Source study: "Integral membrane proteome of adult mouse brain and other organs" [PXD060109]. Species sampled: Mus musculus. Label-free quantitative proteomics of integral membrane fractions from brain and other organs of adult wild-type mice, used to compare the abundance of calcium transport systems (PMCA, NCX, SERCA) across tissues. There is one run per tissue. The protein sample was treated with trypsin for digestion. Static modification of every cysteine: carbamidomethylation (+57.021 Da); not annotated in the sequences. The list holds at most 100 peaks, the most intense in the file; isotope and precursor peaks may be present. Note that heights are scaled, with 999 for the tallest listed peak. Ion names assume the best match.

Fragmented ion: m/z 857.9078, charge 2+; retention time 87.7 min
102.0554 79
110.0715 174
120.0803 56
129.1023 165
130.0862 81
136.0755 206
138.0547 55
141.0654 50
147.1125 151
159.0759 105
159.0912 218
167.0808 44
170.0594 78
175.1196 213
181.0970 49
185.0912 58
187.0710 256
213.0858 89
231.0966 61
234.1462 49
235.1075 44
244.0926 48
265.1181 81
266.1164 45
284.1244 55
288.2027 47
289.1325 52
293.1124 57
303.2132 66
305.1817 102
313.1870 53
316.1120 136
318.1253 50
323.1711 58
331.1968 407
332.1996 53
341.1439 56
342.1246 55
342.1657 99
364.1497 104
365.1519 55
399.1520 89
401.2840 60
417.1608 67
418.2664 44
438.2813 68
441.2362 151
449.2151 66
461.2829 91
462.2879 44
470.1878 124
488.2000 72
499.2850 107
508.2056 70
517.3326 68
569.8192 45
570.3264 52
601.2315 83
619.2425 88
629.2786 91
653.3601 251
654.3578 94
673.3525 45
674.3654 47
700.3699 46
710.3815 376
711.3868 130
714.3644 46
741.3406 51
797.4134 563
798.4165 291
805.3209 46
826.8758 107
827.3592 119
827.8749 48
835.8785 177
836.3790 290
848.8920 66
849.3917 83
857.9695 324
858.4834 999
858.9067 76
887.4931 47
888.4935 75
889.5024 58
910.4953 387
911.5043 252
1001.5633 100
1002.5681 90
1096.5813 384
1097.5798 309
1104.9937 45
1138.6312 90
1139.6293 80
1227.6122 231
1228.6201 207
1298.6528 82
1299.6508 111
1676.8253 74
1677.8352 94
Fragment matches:
102.0554	imm(E)
129.1023	y1-H2O
130.0862	y1-NH3
147.1125	y1
159.0759	a2
159.0912	imm(W)
167.0808	internal PS-H2O
185.0912	internal PS
187.0710	b2
213.0858	internal ET-H2O
231.0966	internal ET
234.1462	y2
313.1870	y3-H2O
316.1120	b3
318.1253	internal MW
323.1711	internal PGPA
331.1968	y3
332.1996	y3 iso1
399.1520	b4-H2O
417.1608	b4
470.1878	b5-H2O
488.2000	b5
499.2850	y5
601.2315	b6-H2O
619.2425	b6
653.3601	y7
654.3578	y7 iso1
710.3815	y8
711.3868	y8 iso1
797.4134	y9
798.4165	y9 iso1
805.3209	b7
848.8920	precursor-H2O++
849.3917	precursor-NH3++
910.4953	y10
911.5043	y10 iso1
1096.5813	y11
1097.5798	y11 iso1
1227.6122	y12
1228.6201	y12 iso1
1298.6528	y13
1299.6508	y13 iso1
Call: GEETAMWISGPGPAPSK
P(correct): 99%
Modifications: none | Formula: C75H115N19O25S | Bonds covered: 13 of 16 | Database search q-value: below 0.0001